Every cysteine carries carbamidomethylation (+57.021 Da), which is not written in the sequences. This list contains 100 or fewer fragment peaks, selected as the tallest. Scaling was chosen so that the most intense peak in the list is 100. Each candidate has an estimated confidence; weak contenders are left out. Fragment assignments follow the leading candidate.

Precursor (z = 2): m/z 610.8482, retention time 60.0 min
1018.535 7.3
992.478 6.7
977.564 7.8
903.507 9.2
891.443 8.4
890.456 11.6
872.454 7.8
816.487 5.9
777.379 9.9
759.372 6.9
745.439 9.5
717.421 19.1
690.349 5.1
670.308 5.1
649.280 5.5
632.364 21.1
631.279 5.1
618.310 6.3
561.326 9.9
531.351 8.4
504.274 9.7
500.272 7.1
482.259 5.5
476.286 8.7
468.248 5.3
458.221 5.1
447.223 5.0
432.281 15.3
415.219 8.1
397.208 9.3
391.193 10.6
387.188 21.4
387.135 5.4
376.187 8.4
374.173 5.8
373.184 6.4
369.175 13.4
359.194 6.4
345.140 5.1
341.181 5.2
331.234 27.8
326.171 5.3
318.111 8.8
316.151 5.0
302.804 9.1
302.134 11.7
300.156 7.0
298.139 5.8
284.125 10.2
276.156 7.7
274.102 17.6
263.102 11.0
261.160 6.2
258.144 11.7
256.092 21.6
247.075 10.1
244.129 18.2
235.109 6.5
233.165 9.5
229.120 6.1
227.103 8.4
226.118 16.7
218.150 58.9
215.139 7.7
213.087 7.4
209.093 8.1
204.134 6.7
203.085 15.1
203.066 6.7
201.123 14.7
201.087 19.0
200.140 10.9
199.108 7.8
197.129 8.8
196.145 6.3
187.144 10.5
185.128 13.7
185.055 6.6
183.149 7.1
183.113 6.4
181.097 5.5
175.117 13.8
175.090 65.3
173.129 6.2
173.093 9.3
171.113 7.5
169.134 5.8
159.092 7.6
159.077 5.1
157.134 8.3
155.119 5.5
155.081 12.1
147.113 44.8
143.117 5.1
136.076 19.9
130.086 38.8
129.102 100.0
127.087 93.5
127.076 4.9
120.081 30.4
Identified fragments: {"147.113": "y1", "218.150": "y2", "331.234": "y3", "531.351": "y5", "717.421": "y7", "977.564": "y9", "244.129": "b2", "391.193": "b3", "504.274": "b4", "690.349": "b6", "777.379": "b7", "890.456": "b8", "129.102": "y1-H2O", "130.086": "y1-NH3", "200.140": "y2-H2O", "201.123": "y2-NH3", "226.118": "b2-H2O", "227.103": "b2-NH3", "373.184": "b3-H2O", "374.173": "b3-NH3", "759.372": "b7-H2O", "872.454": "b8-H2O", "476.286": "a4", "256.092": "int. ADS-H2O", "274.102": "int. ADS", "298.139": "int. DSI-H2O", "300.156": "int. IAD", "316.151": "int. DSI", "376.187": "int. DFI", "387.188": "int. IADS", "447.223": "int. DFIA", "120.081": "imm F"}
Candidate sequences:
- KDFIADSIIAK - 99%
Precursor mass error: +0.5 ppm; Share of listed intensity explained: 45%; Bonds covered: 8 of 10; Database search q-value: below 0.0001; Protein: UDP-glucose 6-dehydrogenase (ugd, B4F145); Organism: Proteus mirabilis; Precursor neutral mass: 1219.682 Da; Stretches of unproven order: K1-D2, A5-D6
Another precursor seems to contribute: AMDSALAETIAK, charge 2, m/z 610.81; its peaks: b2 203.085, b3 318.111, y4 432.281, y5 561.326, y6 632.364, y8 816.487, y10 1018.535

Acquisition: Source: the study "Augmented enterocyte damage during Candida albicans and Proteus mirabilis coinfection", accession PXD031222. Species in the dataset: Candida albicans and Proteus mirabilis HI4320. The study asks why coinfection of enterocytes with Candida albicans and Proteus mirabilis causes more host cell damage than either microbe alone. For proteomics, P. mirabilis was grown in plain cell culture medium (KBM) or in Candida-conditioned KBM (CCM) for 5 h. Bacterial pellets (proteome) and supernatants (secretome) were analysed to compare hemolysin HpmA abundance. Cleaved with trypsin. The measurements were made on Q Exactive HF.